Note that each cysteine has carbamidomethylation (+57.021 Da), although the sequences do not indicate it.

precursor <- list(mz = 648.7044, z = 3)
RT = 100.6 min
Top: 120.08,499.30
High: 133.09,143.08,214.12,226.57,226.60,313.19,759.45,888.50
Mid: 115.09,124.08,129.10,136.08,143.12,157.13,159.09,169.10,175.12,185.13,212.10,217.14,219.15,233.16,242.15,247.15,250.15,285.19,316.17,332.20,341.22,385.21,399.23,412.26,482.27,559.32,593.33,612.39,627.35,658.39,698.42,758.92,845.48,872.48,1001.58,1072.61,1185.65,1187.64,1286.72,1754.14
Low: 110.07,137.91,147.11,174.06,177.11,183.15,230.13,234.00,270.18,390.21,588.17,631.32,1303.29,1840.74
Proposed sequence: AAAVVFVVDALEFLPNIR (99%)
Mods: none | Chemical formula: C92H146N22O24 | Mass error: +1.7 ppm | Intensity explained: 68% | Bonds covered: 14 of 17 | Order not shown by the fragments: P15-I17
Ion assignments: a(2) at 115.09, imm. F at 120.08, b(2) at 143.08, int(AL-CO) at 157.13, y(1) at 175.12, int(AL) at 185.13, int(PN) at 212.10, b(3) at 214.12, int(VF-CO) at 219.15, int(AAV) at 242.15, int(VF) at 247.15, y(4)++ at 250.15, int(AVV) at 270.18, a(4) at 285.19, b(4) at 313.19, int(VVDA) at 385.21, int(VDAL) at 399.23, b(5) at 412.26, y(4)-NH3 at 482.27, y(4) at 499.30, b(6) at 559.32, y(5) at 612.39, b(7) at 658.39, y(6) at 759.45, b(9) at 872.48, y(7) at 888.50, y(8) at 1001.58, y(9) at 1072.61, b(12) at 1185.65, y(10) at 1187.64, y(11) at 1286.72

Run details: Sample source (organism): Arabidopsis thaliana. Experimental condition: strain: Col-0; genotype: wild type; treatment: 15N metabolic labelling. The protease here was trypsin. MS instrument: Orbitrap Exploris 240 | fragmentation: HCD.